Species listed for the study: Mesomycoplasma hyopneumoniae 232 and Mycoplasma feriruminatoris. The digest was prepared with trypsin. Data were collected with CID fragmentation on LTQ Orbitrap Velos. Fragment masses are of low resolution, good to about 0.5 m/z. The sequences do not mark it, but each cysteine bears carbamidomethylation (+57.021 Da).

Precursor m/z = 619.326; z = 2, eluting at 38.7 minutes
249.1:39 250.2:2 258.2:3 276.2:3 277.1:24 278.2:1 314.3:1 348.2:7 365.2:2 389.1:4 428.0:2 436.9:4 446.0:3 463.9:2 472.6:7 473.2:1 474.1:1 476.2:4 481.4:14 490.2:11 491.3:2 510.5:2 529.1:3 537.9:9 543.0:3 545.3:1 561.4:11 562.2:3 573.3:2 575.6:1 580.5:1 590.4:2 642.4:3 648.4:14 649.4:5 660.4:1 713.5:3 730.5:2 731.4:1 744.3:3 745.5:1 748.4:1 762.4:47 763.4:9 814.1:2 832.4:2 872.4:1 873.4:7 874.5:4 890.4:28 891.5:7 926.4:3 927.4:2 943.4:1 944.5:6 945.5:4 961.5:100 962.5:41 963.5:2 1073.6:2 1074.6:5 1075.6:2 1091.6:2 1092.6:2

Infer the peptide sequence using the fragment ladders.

With m/z 619.326 and charge 2+, the precursor has a neutral mass of 1236.637 Da.

y series, read from the C-terminus, starting from water plus a proton (19.018):
y2 276.2: +257.2 = a mass that would fit A + W, or C(+57.02) + P, or E + K/Q, or R + T
y3 389.1: +112.9 = L/I
y4 490.2: +101.1 = T
y5 561.4: +71.2 = A
y6 648.4: +87.0 = S
y7 762.4: +114.0 = N
y8 890.4: +128.0 = K/Q
y9 961.5: +71.1 = A
y10 1074.6: +113.1 = L/I
Last y ion to whole peptide (MH+): 163.0 = Y

b series from the N-terminal end, starting value H+ (1.007):
b2 277.1: +276.1 = a mass that would fit E + F, or E + M(+15.99), or L/I + Y
b3 348.2: +71.1 = A
b4 476.2: +128.0 = K/Q

From these steps alone: YLA(K/Q)NSATL<gap 257.2>. I and L are not distinguished.

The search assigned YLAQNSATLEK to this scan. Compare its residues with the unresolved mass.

EK accounts for the 257.2 gap (calc. 257.138).
Calculated mass 1236.635 Da; observed 1236.637 Da.

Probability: 0.99
Matched peaks:
276.2 y2
389.1 y3
490.2 y4
561.4 y5
648.4 y6
762.4 y7
890.4 y8
961.5 y9
481.4 y9(2+)
1074.6 y10
537.9 y10(2+)
277.1 b2
348.2 b3
476.2 b4
258.2 y2-H2O
744.3 y7-H2O
873.4 y8-NH3
249.1 a2
491.3 y4+i
745.5 y7-H2O+i
763.4 y7+i
874.5 y8-NH3+i
891.5 y8+i
1075.6 y10+i